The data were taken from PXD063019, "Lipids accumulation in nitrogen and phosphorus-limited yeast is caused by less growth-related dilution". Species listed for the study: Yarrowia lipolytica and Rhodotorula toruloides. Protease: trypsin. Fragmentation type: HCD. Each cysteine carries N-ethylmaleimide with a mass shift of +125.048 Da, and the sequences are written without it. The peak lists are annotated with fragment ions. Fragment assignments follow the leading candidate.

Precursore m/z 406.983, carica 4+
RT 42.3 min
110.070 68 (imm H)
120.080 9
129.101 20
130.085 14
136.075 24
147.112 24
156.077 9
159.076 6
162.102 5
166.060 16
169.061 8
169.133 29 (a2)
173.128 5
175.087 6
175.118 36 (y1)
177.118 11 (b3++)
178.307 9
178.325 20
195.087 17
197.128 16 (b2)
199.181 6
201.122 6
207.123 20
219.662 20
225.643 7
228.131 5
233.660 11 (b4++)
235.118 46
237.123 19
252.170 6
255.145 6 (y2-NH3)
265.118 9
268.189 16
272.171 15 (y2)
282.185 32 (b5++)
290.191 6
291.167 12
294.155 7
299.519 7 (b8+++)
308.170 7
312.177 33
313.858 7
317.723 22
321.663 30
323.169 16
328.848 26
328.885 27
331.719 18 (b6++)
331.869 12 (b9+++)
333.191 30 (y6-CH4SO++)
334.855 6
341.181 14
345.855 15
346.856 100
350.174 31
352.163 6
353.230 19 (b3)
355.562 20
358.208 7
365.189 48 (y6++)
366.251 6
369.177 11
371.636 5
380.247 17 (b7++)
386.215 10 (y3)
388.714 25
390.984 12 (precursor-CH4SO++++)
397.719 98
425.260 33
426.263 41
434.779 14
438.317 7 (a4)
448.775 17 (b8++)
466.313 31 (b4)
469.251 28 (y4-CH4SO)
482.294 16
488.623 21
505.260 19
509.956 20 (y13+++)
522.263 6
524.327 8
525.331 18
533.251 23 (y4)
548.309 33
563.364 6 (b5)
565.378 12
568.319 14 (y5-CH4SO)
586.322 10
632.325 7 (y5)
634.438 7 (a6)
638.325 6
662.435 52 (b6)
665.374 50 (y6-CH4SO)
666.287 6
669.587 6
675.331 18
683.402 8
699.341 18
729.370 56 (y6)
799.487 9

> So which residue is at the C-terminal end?
Arginine, written R.

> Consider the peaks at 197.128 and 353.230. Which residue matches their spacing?
Delta = 156.102; match: arginine (R) (residue mass 156.101).

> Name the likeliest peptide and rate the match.
PVRIPVPHPVM(+15.99)NPR
Probability correct: 99%
Other possibilities: none found

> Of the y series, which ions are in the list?
y1, y2, y3, y4, y5, y6 and y13.

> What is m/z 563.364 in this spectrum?
The m/z 563.364 peak is b5, meaning the first 5 residues (PVRIP), charge 1+.